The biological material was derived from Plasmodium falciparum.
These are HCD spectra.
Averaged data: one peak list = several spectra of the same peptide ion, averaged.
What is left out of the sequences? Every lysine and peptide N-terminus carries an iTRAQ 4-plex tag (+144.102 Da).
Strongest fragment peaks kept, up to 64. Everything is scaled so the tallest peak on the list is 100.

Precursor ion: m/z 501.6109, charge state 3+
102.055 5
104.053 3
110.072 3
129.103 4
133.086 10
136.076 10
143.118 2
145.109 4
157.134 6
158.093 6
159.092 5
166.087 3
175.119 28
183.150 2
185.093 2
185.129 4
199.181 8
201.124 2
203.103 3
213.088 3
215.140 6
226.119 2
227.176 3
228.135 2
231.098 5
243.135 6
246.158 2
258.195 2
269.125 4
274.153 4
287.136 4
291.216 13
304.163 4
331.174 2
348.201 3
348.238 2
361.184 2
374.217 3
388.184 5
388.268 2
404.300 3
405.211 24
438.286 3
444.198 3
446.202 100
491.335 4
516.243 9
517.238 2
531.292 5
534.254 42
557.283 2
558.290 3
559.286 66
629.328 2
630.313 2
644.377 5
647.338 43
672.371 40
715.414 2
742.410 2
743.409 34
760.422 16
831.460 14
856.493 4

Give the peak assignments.
  175.12 y1
  304.16 y2
  405.21 y3
  534.25 y4
  647.34 y5
  760.42 y6
  831.46 y7
  274.15 b1
  331.17 b2
  446.20 b3
  559.29 b4
  672.37 b5
  743.41 b6
  856.49 b7
  158.09 y1-17
  287.14 y2-17
  388.18 y3-17
  516.24 y4-18
  629.33 y5-18
  630.31 y5-17
  742.41 y6-18
  246.16 a1
  531.29 a4
  644.38 a5
  715.41 a6
  157.13 int. LA-28
  185.13 int. LA
  199.18 int. IL-28
  203.10 int. ET-28
  213.09 int. ET-18
  215.14 int. LE-28
  227.18 int. IL
  231.10 int. ET
  243.14 int. LE
  102.06 immonium E
  145.11 intact tag
  517.24 y4-18 isotope

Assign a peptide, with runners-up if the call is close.
EGDILALLETER
Reliability: 0.99

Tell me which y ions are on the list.
y1, y2, y3, y4, y5, y6 and y7.